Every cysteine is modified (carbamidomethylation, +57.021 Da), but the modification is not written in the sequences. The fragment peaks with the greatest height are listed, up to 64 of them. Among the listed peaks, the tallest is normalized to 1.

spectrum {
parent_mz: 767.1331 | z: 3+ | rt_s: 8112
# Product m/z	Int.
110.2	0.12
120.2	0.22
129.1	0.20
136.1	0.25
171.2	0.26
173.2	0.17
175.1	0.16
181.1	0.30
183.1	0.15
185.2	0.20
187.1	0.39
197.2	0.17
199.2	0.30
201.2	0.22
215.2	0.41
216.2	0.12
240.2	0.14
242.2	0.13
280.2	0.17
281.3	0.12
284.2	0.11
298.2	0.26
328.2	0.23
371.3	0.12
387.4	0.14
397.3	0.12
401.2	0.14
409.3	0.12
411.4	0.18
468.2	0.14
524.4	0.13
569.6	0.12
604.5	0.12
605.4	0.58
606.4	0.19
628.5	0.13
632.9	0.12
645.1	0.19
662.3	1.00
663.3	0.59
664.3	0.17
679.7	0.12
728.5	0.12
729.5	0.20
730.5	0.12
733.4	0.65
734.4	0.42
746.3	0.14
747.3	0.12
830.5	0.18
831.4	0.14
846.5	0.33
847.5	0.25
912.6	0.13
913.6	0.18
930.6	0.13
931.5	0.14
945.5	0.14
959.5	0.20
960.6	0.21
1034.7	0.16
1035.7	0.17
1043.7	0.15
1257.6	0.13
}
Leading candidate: TLLFGTILAIPTVILAGPVYAR (0.99)
Modifications: none
Formula: C111H183N25O27
Error: +2.6 ppm
Backbone bonds with an ion: 11 of 21
Measured neutral mass: 2298.377 Da
Order not shown by the fragments: T1-L2, F4-A9, P11-V13, P18-V19, Y20-A21
Ion assignments: 120.2 -> imm F, 136.1 -> imm Y, 175.1 -> y1, 187.1 -> a2, 215.2 -> b2, 328.2 -> b3, 409.3 -> y3, 605.4 -> y5, 606.4 -> y5 iso1, 662.3 -> y6, 728.5 -> b7-H2O, 733.4 -> y7, 846.5 -> y8, 930.6 -> b9, 959.5 -> y9, 1043.7 -> b10

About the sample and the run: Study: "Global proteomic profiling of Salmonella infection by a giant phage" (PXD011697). Biological source: Salmonella phage SPN3US. Sample details: material: cells; medium: M9CA medium with glucose. Cleaved with trypsin. The spectra were recorded on Orbitrap Fusion Lumos. MS2 resolution: low (0.5 m/z tolerance).